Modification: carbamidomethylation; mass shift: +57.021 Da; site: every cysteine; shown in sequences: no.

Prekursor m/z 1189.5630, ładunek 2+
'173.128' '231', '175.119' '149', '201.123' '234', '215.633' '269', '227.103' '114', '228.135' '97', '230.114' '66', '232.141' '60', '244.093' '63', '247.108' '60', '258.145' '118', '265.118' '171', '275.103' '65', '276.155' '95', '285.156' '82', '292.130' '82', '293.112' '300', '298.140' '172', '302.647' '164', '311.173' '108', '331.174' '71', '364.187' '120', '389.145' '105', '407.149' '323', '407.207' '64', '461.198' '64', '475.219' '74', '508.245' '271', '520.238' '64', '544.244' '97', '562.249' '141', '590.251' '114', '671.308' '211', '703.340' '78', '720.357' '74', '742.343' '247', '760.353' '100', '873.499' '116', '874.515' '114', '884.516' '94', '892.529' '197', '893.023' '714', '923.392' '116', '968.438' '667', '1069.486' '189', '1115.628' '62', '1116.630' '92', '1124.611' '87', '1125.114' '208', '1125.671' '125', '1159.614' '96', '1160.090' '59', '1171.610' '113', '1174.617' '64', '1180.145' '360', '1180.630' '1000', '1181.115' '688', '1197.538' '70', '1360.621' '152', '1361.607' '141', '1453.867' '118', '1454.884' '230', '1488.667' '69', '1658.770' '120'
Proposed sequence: TVYENLGLQYQTPEAYTMEK
Confidence in the match: secure
Modified residues: none; Elemental formula: C106H160N24O36S; Mass error: -1.4 ppm; Matched intensity: 33%; Bond coverage: 12 of 19; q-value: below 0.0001; Protein: Non lysosomal glucosylceramidase (EmuJ_000876700, A0A068YFZ6)
Assigned peaks:
968.438 → y8
508.245 → y4
742.343 → y6
201.123 → b2
173.128 → a2
671.308 → y5
1069.486 → y9
298.140 → internal PEA
1360.621 → y11
562.249 → internal PEAYT
1658.770 → y14
364.187 → b3
258.145 → y2-H2O
590.251 → b5-NH3
760.353 → b7-NH3
276.155 → y2
285.156 → internal NLG
720.357 → b6
475.219 → b4-H2O
1197.538 → y10
1488.667 → y12
520.238 → internal YENL

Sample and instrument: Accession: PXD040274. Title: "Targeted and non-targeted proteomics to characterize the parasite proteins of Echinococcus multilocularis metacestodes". The sample under study is from Echinococcus multilocularis. Recorded for this sample: material: metacestode vesicle tissue; method: nanoLC C18, Q Exactive, data-dependent label-free. The peptides come from proteins digested with trypsin. Ion dissociation was performed by HCD.